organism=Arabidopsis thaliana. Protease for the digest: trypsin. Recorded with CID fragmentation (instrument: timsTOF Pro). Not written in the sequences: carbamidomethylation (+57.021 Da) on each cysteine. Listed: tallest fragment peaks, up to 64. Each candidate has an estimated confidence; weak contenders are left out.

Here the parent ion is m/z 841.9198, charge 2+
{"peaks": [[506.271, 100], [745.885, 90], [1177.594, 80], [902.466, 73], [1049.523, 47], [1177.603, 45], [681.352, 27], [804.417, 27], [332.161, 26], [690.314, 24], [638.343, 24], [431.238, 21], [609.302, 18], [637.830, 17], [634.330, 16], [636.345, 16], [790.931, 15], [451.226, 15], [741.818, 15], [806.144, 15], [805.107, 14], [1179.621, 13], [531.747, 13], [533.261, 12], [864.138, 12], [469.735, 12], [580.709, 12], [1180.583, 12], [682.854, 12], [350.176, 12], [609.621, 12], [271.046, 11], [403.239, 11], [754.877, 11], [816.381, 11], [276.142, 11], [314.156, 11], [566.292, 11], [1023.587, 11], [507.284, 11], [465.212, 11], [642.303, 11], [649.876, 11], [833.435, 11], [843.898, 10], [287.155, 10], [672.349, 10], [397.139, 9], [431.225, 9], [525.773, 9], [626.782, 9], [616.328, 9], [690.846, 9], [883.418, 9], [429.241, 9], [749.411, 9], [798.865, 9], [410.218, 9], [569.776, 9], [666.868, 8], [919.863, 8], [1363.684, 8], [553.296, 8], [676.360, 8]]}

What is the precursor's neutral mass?
It is 1681.825 Da, since (m/z − 1.00728) × 2 gives that value.

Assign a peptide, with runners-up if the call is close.
FRCPEVLFQPSFVG
Match confidence: high

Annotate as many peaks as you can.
{"506.271": "y(5)+", "745.885": "b(12)-H2O++", "1177.594": "b(9)+", "902.466": "b(7)+", "1049.523": "b(8)+", "681.352": "b(11)++", "804.417": "b(13)++", "690.314": "b(5)+", "431.238": "PSFV internal", "637.830": "b(10)++", "634.330": "y(6)+", "754.877": "b(12)++", "833.435": "precursor-NH3++", "287.155": "b(2)-NH3+", "672.349": "b(11)-H2O++", "616.328": "y(6)-H2O+"}

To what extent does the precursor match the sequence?
Calc. m/z 841.9216, error -2.1 ppm.

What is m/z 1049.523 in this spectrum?
The peak at m/z 1049.523 belongs to b(8)+, i.e. the first 8 residues (FRCPEVLF), charge 1+.

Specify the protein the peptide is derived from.
Actin-8 (ACT8, Q96293), residues 257 to 270 (other genes whose proteins hold it: 4).